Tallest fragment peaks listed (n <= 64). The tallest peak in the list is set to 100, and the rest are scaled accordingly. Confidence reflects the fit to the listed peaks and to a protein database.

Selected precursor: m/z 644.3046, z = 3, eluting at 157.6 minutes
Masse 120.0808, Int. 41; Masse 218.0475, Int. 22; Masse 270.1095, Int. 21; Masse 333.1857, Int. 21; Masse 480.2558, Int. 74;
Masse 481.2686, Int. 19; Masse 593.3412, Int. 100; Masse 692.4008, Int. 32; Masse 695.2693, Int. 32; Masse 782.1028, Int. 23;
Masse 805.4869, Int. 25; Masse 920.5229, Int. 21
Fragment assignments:
m/z 333.19: y3 +GTR
m/z 480.26: y4 +F
m/z 593.34: y5 +L
m/z 692.40: y6 +V
m/z 805.49: y7 +L
m/z 920.52: y8 +D
m/z 270.11: internal-PGD
m/z 120.08: imm. F
Candidate: GDMQPGDYFDLVLFGTR
Chance of being right: 0.90
Close rivals: none
Mods: none | Theoretical neutral mass: 1929.8931 Da | Precursor error: -0.6 ppm | Explained intensity: 78% | Bond coverage: 6 of 16 | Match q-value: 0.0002 | From protein: Inter-alpha-trypsin inhibitor heavy chain H1 (ITIH1, P19827) | Precursor neutral mass: 1929.892 Da

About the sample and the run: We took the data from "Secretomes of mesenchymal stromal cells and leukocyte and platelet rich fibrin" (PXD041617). The material is from Homo sapiens. The proteins were cleaved with trypsin. Note that the data were acquired on LTQ Orbitrap Elite with HCD fragmentation.